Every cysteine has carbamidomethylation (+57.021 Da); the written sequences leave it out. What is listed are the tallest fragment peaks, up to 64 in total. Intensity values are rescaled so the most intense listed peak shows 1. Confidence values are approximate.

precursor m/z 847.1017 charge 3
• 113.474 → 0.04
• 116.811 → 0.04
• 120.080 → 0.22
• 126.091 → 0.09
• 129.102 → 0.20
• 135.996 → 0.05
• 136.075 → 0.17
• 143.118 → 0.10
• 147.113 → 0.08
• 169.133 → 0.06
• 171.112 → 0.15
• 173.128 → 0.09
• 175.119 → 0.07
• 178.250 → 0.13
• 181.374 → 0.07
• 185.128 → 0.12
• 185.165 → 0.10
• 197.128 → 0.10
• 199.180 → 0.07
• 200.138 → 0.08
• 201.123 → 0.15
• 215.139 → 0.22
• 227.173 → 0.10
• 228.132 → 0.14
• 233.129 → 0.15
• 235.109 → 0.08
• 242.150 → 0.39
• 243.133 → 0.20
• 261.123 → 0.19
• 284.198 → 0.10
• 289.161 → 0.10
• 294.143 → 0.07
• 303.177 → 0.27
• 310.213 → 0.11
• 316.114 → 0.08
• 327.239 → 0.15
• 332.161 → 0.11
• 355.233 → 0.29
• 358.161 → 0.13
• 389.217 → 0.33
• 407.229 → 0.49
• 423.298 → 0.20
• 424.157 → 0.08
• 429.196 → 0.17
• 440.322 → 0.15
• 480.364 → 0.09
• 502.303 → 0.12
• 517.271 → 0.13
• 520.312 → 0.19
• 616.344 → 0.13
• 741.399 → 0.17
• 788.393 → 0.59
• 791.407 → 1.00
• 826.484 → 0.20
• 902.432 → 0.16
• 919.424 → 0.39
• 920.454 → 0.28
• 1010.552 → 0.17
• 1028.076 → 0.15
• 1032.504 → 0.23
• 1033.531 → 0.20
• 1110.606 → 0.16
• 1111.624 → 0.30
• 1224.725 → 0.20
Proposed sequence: (ac)-AFKLPNLPYAYDALEPYIDQR
Assignment confidence: 90%
Mods: acetylation on the N-terminus; Calculated mass: 2538.2795 Da; Matched intensity: 33%; Taxon: Staphylococcus aureus; Measured neutral mass: 2538.283 Da; Order not shown by the fragments: A1-F2, P5-L7, P8-A13, P16-D19
Peak labels: 120.080 imm(F), 136.075 imm(Y), 175.119 y1, 233.129 a2, 261.123 b2, 303.177 y2, 332.161 int(PYA), 389.217 b3, 429.196 int(DALE), 502.303 b4, 517.271 y8(2+), 791.407 y6, 826.484 b7, 902.432 y7-H2O, 920.454 y7, 1033.531 y8

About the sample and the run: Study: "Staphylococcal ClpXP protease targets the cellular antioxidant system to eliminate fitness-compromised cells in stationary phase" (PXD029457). Sampled organism(s): Staphylococcus aureus. Digestion protease: trypsin. The mass spectrometer used for acquisition was Orbitrap Fusion Lumos.